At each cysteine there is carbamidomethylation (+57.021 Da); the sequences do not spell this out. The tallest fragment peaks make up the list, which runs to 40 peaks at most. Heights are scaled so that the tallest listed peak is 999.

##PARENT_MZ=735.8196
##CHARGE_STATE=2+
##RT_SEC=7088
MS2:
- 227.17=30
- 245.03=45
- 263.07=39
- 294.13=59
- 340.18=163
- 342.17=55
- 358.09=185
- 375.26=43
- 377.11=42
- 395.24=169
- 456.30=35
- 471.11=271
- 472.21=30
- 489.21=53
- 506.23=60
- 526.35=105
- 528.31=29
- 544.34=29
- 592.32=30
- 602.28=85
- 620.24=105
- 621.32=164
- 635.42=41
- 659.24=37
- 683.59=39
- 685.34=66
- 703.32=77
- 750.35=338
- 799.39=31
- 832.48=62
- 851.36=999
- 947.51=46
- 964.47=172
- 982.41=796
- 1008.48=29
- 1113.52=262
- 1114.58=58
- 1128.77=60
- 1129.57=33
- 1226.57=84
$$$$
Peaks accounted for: b2-H2O at 227.17 | b2 at 245.03 | b3-H2O at 340.18 | b3 at 358.09 | y3 at 375.26 | b4-H2O at 471.11 | y4 at 506.23 | a5 at 592.32 | b5-H2O at 602.28 | b5 at 620.24 | y5 at 621.32 | b6-H2O at 703.32 | y6 at 750.35 | y7 at 851.36 | y8-H2O at 964.47 | y8 at 982.41 | y9 at 1113.52 | y9 isotope at 1114.58 | y10 at 1226.57
ID: EDLMMTEDMVEK
Posterior probability: 0.99
Modifications: none | Precursor error: +10.8 ppm | Bond coverage: 8 of 11 | Neutral mass: 1469.625 Da | Order taken from the database: E1-D2, V10-K12

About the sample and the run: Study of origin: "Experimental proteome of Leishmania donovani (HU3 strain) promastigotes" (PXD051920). Species of origin: Leishmania donovani. The sample: strain: HU3; material: promastigote cells; time: mid-logarithmic growth phase; medium: RPMI with 10% fetal bovine serum and hemin. Proteolysis: trypsin. The instrument was LTQ Orbitrap Velos. The fragment scans are low resolution (about ±0.5 m/z).